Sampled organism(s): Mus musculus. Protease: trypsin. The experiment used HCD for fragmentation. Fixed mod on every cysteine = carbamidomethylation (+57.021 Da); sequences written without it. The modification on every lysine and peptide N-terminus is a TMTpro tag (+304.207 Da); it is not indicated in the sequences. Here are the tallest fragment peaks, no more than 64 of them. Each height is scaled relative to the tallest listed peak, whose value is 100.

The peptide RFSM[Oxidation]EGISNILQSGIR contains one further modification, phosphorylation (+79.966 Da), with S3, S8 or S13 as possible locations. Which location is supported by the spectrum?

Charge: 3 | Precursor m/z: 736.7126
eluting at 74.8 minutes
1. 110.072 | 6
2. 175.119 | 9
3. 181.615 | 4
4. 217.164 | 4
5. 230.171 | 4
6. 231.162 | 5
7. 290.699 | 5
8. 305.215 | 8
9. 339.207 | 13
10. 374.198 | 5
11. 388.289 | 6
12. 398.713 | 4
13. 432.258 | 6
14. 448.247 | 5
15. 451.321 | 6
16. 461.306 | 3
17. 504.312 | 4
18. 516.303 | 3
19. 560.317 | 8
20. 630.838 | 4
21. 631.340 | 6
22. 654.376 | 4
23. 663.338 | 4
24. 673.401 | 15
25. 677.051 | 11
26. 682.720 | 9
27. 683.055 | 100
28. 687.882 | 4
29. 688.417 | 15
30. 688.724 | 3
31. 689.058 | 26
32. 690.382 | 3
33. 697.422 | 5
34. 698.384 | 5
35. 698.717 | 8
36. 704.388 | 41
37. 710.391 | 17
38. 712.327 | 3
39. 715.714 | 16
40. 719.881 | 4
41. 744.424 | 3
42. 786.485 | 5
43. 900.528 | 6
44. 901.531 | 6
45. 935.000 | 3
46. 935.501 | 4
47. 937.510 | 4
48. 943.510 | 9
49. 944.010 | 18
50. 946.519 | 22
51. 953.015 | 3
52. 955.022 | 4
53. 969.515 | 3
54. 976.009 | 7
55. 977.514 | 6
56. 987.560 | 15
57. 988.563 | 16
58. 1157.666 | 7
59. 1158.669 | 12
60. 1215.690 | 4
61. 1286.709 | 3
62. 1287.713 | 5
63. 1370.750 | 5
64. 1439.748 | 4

S3 is the site: RFS[Phospho]M[Oxidation]EGISNILQSGIR. For y9 at 987.560, y11 at 1157.666 and y12 at 1286.709, S3 gives a match and placement on S8 gives none. Modification at S3 explains y5 at 560.317, y6 at 673.401 and y9 at 987.560; modification at S13 does not.

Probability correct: 99%
What each peak is:
y1: 175.119
b1(2+): 231.162
cleaved tag: 305.215
b3-H3PO4(2+): 339.207
y4: 432.258
y5: 560.317
y6: 673.401
y7: 786.485
y8: 900.528
y8+i: 901.531
y9: 987.560
y9+i: 988.563
y11: 1157.666
y12: 1286.709